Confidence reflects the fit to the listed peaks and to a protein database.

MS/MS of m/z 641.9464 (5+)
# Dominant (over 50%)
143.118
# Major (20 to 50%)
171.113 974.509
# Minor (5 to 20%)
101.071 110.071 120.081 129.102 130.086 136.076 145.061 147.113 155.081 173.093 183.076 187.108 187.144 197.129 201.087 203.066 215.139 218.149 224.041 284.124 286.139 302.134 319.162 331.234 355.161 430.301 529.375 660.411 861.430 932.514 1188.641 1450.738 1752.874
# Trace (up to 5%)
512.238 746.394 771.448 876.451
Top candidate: EAIDTLKGEGPEDLHELVLTLGSQMVVLAK (confidence 90%)
Formula: C141H237N35O47S
Monoisotopic mass: 3204.6952 Da
Share of listed intensity explained: 33%
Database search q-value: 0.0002
Protein: Pyrimidine-nucleoside phosphorylase (pdp, P39142)
Precursor neutral mass: 3204.696 Da
Residues the ladder does not order: E1-A2, I3-L21, G22-Q24
Peak identities:
m/z 101.07: imm. Q
m/z 110.07: imm. H
m/z 129.10: y1-H2O
m/z 130.09: y1-NH3
m/z 147.11: y1
m/z 173.09: a2
m/z 183.08: b2-H2O
m/z 201.09: b2
m/z 218.15: y2
m/z 284.12: int EGP
m/z 331.23: y3
m/z 430.30: y4
m/z 512.24: b5-H2O
m/z 529.38: y5
m/z 660.41: y6
m/z 771.45: y7-NH3
m/z 932.51: y9

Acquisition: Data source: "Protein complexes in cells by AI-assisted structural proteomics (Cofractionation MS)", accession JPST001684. Taxonomy: Bacillus subtilis subsp. subtilis str. 168. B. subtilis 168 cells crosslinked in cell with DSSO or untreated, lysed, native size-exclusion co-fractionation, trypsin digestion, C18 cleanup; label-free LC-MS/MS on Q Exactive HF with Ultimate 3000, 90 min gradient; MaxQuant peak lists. The protease here was trypsin.